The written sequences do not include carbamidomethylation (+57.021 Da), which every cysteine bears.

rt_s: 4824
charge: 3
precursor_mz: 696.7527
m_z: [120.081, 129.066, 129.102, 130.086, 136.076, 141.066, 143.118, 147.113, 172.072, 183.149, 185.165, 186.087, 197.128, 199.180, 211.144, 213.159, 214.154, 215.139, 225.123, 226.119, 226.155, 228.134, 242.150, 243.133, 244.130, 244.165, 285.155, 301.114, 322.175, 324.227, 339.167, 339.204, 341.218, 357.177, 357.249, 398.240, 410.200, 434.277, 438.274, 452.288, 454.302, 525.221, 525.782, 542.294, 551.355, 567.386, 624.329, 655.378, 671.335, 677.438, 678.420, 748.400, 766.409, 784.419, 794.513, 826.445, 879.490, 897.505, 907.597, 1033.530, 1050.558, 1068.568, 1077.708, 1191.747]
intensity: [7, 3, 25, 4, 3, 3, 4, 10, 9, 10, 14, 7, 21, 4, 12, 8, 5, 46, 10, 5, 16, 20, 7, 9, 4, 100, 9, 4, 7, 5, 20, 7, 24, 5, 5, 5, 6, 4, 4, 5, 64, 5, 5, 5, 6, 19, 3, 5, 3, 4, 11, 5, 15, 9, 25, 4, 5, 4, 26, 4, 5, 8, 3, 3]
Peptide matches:
- ELNADKLINGILVQLPLPK (99%)
Elemental formula: C96H166N24O27; Calculated mass: 2087.2354 Da; Explained intensity: 86%; Backbone bonds with an ion: 14 of 18; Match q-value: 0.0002; Order not shown by the fragments: E1-L2, A4-K6, V13-Q14
What each peak is:
y(1)-H2O	129.102
y(1)-NH3	130.086
y(1)	147.113
internal NG	172.072
internal LP-CO	183.149
internal LV-CO	185.165
internal NA	186.087
internal LP	211.144
internal LV	213.159
internal QL-CO	214.154
a(2)	215.139
b(2)-H2O	225.123
y(2)-H2O	226.155
internal LN	228.134
internal QL	242.150
b(2)	243.133
internal DK	244.130
y(2)	244.165
internal ING	285.155
internal NAD	301.114
internal LPL	324.227
b(3)-H2O	339.167
internal QLP	339.204
internal LIN	341.218
b(3)	357.177
y(3)	357.249
internal LING	398.240
b(4)-H2O	410.200
internal VQLP	438.274
internal QLPL	452.288
y(4)	454.302
b(10)-H2O++	525.782
y(5)	567.386
b(6)	671.335
y(6)-NH3	678.420
b(7)-H2O	766.409
b(7)	784.419
y(7)	794.513
b(8)-H2O	879.490
b(8)	897.505
y(8)	907.597
b(10)-H2O	1050.558
b(10)	1068.568
y(10)	1077.708
y(11)	1191.747

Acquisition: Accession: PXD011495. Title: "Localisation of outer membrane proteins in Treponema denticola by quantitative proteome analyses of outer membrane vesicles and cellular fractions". Taxon: Treponema denticola ATCC 35405. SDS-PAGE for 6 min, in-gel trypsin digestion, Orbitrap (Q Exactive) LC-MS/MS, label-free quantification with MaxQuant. Sample conditions: strain: ATCC 35405. Protease used: trypsin. The measurements were made on Q Exactive.